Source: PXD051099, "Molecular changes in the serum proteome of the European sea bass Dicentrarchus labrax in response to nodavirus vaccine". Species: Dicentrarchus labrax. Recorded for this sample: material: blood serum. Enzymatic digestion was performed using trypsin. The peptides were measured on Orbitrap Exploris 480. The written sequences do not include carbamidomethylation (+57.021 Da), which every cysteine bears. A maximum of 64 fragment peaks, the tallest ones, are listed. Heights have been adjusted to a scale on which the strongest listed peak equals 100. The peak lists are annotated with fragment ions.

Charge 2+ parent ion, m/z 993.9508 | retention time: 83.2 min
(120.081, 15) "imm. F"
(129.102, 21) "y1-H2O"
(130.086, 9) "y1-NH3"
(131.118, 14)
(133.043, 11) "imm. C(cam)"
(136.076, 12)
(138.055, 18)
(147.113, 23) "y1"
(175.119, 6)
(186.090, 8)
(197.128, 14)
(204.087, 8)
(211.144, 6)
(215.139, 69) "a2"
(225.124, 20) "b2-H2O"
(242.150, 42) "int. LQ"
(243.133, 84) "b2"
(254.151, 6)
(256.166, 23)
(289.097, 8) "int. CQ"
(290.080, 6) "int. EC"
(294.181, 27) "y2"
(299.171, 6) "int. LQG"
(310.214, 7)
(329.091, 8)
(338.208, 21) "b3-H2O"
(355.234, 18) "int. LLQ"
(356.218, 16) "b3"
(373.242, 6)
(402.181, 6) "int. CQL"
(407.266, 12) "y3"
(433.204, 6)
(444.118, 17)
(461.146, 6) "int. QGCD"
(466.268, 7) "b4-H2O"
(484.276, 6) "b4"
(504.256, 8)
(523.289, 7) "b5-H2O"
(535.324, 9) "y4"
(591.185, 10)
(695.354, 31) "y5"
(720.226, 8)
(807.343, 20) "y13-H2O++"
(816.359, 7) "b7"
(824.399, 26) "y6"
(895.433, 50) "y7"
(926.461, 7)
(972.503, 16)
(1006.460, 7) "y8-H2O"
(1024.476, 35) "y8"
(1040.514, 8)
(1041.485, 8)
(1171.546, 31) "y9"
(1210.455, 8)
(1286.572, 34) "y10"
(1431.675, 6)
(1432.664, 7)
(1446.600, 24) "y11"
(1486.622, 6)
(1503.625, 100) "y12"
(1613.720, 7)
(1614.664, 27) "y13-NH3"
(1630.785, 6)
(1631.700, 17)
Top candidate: ELLQGCDFEAECQLFK (confidence 0.99)
Chemical formula: C86H131N21O29S2
Precursor error: +0.4 ppm
Bond coverage: 14 of 15
Observed mass: 1985.887 Da
Order not shown by the fragments: E1-L2